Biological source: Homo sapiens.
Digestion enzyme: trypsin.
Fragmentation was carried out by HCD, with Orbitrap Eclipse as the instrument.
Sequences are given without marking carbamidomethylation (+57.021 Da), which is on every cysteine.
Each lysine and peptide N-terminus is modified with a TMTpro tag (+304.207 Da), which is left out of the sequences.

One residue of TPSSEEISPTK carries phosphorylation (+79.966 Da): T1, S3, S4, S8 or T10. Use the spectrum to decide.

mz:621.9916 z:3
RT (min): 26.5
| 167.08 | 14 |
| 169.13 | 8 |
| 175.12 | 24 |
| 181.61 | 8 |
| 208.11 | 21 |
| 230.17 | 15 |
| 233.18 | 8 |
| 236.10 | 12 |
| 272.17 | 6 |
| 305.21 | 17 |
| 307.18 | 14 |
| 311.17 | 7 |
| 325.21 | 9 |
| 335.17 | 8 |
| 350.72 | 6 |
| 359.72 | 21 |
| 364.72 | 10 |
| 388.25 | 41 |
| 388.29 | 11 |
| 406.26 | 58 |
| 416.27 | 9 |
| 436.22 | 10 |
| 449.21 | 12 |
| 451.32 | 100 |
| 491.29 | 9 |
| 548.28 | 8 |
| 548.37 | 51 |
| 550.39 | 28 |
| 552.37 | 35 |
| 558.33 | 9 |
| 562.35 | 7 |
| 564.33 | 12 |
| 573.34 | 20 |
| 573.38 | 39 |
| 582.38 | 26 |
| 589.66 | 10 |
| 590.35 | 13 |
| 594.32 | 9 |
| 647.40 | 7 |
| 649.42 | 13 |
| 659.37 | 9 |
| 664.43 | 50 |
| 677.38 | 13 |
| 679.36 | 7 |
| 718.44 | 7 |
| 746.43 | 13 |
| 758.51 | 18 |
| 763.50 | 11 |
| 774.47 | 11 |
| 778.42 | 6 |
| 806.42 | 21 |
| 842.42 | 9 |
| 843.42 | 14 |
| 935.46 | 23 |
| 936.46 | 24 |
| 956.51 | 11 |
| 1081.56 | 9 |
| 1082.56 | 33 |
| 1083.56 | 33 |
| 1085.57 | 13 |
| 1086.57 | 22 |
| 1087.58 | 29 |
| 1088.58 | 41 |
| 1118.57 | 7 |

The answer is S8, corresponding to TPSSEEIS(ph)PTK. Judged by y3++ at 325.21, y2 at 552.37 and y3 at 649.42, the fit is to S8 and not to T10. The signal assigned to b4 at 677.38, b5 at 806.42 and b6 at 935.46 is compatible with S8 and not with S4. On the basis of b3 at 590.35, b5 at 806.42 and b6 at 935.46, the site that fits is S8, not S3.

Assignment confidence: 99%
Fragment annotation: 305.21 [whole tag], 325.21 [y3++], 359.72 [y4-H3PO4++], 406.26 [b1], 416.27 [y5-H3PO4++], 451.32 [y1], 552.37 [y2], 562.35 [a3], 590.35 [b3], 649.42 [y3], 659.37 [b4-H2O], 677.38 [b4], 718.44 [y4-H3PO4], 778.42 [a5], 806.42 [b5], 935.46 [b6], 936.46 [b6 isotope]